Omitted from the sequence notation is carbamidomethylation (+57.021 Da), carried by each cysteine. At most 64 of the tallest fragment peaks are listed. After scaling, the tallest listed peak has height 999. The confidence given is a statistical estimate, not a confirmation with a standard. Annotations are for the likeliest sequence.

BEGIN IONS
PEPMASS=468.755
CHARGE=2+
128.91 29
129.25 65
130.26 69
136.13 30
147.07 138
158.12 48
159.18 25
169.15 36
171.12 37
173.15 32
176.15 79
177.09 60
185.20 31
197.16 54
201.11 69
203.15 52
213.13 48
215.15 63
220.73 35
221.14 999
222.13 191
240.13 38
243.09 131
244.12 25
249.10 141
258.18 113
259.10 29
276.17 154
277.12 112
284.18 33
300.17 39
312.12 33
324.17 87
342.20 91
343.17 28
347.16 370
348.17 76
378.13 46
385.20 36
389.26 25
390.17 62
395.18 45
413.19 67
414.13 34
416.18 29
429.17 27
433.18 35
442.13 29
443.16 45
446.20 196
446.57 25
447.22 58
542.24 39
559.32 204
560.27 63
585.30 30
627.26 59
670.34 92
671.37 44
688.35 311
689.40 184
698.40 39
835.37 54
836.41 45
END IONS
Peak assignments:
mz,ion
147.07,y1 +K
276.17,y2 +E
347.16,y3 +A
446.20,y4 +V
559.32,y5 +L
688.35,y6 +E
835.37,y7 +F
249.10,b2 +TF
378.13,b3 +E
258.18,y2-H2O
429.17,y4-NH3
542.24,y5-NH3
670.34,y6-H2O
221.14,a2
560.27,y5 iso1
689.40,y6 iso1
Top candidate: TFELVAEK, probability 0.99
Calculated mass: 935.4964 Da | Source protein: FeMo cofactor biosynthesis protein NifB (Tery_4133, Q10X83) | Organism: Trichodesmium erythraeum | Precursor neutral mass: 935.495 Da | Residues the ladder does not order: none

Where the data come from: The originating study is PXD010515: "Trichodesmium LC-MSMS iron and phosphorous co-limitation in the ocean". The sample was sourced from Trichodesmium erythraeum IMS101. The sample: strain: IMS101. The enzyme used for digestion was trypsin. Instrument of acquisition: Orbitrap Fusion. Fragment tolerance: 0.5 m/z.